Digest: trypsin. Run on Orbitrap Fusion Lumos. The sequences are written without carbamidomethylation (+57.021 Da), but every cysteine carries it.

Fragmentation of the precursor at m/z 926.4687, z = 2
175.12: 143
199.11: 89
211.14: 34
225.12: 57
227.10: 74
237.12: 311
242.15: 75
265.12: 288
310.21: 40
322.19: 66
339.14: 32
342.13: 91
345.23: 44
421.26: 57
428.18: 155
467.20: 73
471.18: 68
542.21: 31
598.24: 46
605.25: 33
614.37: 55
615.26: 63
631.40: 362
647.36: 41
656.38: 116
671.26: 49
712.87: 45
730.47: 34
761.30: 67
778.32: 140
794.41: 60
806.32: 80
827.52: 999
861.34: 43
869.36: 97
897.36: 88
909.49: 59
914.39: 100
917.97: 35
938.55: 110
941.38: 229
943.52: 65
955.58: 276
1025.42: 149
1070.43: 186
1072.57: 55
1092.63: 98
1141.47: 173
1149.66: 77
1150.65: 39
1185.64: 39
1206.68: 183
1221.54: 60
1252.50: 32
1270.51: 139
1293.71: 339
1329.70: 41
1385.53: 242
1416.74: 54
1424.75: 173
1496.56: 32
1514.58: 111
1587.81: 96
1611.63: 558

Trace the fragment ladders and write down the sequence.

The neutral mass calculated from the precursor m/z 926.4687 and charge 2+ is 1850.923 Da.

From the C-terminus, the y series, with water plus one proton (19.018) as its origin:
y1 175.12: +156.10 = R
y2 322.19: +147.07 = F
y3 421.26: +99.07 = V
y5 631.40: +210.14 = a mass that would fit L/I + P
y6 730.47: +99.07 = V
y7 827.52: +97.05 = P
y8 955.58: +128.06 = Q
y9 1092.63: +137.05 = H
y10 1149.66: +57.03 = G
y11 1206.68: +57.02 = G
y12 1293.71: +87.03 = S
y13 1424.75: +131.04 = M
y14 1587.81: +163.06 = Y
From the final y ion to the whole peptide (MH+): 264.12 = a mass that would fit T + Y

The b series goes from the N-terminus, and its starting value is a proton (1.007):
b2 265.12: +264.11 = a mass that would fit T + Y
b3 428.18: +163.06 = Y
b ion 897.36: +469.18 = residues left unassigned
b ion 1025.42: +128.06 = Q
b ion 1221.54: +196.12 = a mass that would fit P + V

So far the sequence reads [264.11]YMSGGHQPV[210.14]VFR, with masses in place of the unread parts.

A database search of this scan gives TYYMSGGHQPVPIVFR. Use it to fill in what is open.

TY accounts for the 264.11 gap (calc. 264.111).
PI accounts for the 210.14 gap (calc. 210.137).
Its calculated mass is 1850.914 Da, and the precursor gives 1850.923.

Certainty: very high, 99%
Annotation: y1+ 175.12 | PI internal 211.14 | a2+ 237.12 | b2+ 265.12 | VPI internal 310.21 | y2+ 322.19 | SGGH internal 339.14 | y3+ 421.26 | b3+ 428.18 | y5-NH3+ 614.37 | y5+ 631.40 | y12++ 647.36 | y13++ 712.87 | y6+ 730.47 | y14++ 794.41 | y7+ 827.52 | a8+ 869.36 | b8+ 897.36 | y8-NH3+ 938.55 | y8+ 955.58 | b9+ 1025.42 | y9+ 1092.63 | y10+ 1149.66 | y11+ 1206.68 | b11+ 1221.54 | y12+ 1293.71 | y13+ 1424.75 | y14+ 1587.81